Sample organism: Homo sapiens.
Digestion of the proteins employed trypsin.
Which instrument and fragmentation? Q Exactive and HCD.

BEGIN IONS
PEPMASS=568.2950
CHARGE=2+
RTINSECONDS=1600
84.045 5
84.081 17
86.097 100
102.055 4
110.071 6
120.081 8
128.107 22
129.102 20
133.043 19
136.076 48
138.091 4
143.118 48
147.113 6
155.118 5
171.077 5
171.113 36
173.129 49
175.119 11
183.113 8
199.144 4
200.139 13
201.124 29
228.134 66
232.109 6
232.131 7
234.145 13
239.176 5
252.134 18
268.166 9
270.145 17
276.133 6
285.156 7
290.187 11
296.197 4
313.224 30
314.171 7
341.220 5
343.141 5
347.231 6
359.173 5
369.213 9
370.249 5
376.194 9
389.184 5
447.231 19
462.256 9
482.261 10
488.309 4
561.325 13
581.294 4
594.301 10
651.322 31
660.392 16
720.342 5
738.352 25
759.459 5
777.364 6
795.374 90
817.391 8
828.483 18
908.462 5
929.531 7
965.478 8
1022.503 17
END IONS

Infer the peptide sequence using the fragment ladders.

Precursor record: m/z 568.2950 | charge 2+ | neutral mass 1134.575 Da.

Starting from water plus a proton (19.018), the y series reads from the C-terminus:
y1 175.119: +156.101 = R
y3 376.194: +201.075 = a gap that may be N + S (this step gives no order)
y4 447.231: +71.037 = A
y5 594.301: +147.070 = F
y6 651.322: +57.021 = G
y7 738.352: +87.030 = S
y8 795.374: +57.022 = G
y9 908.462: +113.088 = L/I
y10 965.478: +57.016 = G
y11 1022.503: +57.025 = G
Subtract the last y ion from the whole peptide (MH+): 113.08 = L/I

b series, N-terminal end first, starting from the mass of a proton (1.007):
b2 171.113: +170.106 = a gap that may be A + V, or G + L/I (this step gives no order)
b3 228.134: +57.021 = G
b4 341.220: +113.086 = L/I

Result: LGGLGSGFA(201.075 Da)R, incomplete where a mass is shown. L stands for leucine or isoleucine, which have the same mass.

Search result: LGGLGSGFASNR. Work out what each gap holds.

Gap 201.075 -> SN (201.075)
Total: 1134.578 Da calculated, 1134.575 Da from the precursor.

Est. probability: 0.99
Fragment assignments: 86.097 (imm(L/I)) | 795.374 (y8) | 228.134 (b3) | 143.118 (a2) | 171.113 (b2) | 651.322 (y6) | 313.224 (a4) | 738.352 (y7) | 447.231 (y4) | 1022.503 (y11) | 200.139 (a3) | 175.119 (y1) | 594.301 (y5) | 376.194 (y3) | 120.081 (imm(F)) | 965.478 (y10) | 285.156 (int. GGLG) | 777.364 (y8-H2O) | 276.133 (int. GFA) | 341.220 (b4) | 389.184 (y8-H2O 2+) | 720.342 (y7-H2O) | 908.462 (y9)